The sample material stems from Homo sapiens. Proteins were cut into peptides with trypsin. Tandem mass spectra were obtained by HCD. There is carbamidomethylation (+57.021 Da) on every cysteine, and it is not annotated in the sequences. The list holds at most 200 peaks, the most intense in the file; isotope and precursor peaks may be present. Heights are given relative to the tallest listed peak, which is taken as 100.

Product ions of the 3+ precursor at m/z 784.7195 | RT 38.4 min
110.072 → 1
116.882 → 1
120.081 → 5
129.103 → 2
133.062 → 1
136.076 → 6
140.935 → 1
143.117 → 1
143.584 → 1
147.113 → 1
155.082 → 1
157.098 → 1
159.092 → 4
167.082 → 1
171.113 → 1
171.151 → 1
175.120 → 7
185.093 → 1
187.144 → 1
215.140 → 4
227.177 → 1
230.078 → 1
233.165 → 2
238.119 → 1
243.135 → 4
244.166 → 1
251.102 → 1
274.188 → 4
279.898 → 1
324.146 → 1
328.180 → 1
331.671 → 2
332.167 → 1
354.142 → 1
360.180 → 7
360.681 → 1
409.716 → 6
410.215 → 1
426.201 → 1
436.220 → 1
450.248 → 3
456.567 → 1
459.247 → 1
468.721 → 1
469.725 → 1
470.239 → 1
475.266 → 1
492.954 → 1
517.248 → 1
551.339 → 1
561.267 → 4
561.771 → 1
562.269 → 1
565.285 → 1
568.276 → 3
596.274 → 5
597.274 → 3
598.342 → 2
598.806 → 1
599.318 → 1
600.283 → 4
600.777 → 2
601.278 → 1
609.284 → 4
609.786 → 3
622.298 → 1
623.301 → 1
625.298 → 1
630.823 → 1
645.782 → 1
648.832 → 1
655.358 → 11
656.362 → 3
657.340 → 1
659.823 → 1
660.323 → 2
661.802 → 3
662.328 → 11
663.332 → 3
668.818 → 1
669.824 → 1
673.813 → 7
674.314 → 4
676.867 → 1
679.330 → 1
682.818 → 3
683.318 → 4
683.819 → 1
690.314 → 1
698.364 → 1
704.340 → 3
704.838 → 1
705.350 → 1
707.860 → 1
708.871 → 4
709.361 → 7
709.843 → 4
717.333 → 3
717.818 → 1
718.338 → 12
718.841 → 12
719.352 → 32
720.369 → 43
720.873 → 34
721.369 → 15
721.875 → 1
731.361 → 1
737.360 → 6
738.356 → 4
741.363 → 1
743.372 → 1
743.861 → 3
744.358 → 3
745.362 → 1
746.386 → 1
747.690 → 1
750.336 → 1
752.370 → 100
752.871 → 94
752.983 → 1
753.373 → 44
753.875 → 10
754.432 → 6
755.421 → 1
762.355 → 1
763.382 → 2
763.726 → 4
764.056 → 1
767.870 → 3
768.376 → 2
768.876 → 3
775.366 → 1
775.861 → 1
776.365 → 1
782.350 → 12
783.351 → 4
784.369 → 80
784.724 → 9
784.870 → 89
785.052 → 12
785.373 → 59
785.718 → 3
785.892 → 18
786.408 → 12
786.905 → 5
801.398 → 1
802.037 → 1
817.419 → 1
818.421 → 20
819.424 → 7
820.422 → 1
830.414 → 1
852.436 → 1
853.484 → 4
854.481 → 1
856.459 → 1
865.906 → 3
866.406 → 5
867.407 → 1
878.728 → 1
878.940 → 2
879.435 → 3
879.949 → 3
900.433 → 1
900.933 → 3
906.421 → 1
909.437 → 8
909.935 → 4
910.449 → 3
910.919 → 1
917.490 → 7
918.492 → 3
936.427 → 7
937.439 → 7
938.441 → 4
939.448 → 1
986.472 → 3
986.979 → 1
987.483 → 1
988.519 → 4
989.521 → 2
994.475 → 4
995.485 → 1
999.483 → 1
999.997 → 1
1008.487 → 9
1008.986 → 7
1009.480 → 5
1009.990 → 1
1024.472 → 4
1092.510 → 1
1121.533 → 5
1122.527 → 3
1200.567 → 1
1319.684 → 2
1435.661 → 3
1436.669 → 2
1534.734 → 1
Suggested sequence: IETDHWPGPPSFAVVGPDM(+15.99)KR
Match confidence: 0.99
Modifications: oxidation on M19 | Formula: C106H158N28O31S | Precursor mass error: -0.1 ppm | Bond coverage: 14 of 20 | Neutral mass: 2351.137 Da
Interpreted peaks: 719.352 y6; 818.421 y7; 782.350 b6; 785.052 precursor+++ M+1; 718.841 b13++ M+1; 718.338 b13++; 662.328 y5; 655.358 y6-CH4SO; 784.724 precursor+++; 936.427 b8; 175.120 y1; 819.424 y7 M+1; 360.180 y6++; 937.439 b8 M+1; 673.813 b12-H2O++; 917.490 y8; 409.716 y7++; 596.274 b5; 120.081 Imm-F; 683.318 b12++ M+1; 783.351 b6 M+1; 988.519 y9; 674.314 b12-H2O++ M+1; 609.284 b11++; 938.441 b8 M+2; 243.135 b2; 215.140 a2; 708.871 y13++; 159.092 Imm-W; 600.283 b11-H2O++; 1435.661 b13; 682.818 b12++; 879.435 y16++ M+1; 918.492 y8 M+1; 597.274 b5 M+1; 767.870 b14++; 568.276 a5; 609.786 b11++ M+1; 768.876 b14++ M+2; 663.332 y5 M+1; 450.248 y3; 656.362 y6-CH4SO M+1; 768.376 b14++ M+1; 331.671 y5++; 878.940 y16++; 989.521 y9 M+1; 1436.669 b13 M+1; 1319.684 y12; 683.819 b12++ M+2; 820.422 y7 M+2; 459.247 y8++; 360.681 y6++ M+1; 599.318 internal PPSFAV; 1534.734 b14; 801.398 y7-NH3; 110.072 Imm-H; 410.215 y7++ M+1; 939.448 b8 M+3; 354.142 internal TDH; 565.285 y4; 328.180 y6-CH4SO++; 468.721 b8++; 676.867 y13-CH4SO++; 517.248 b9++; 436.220 internal PGPPS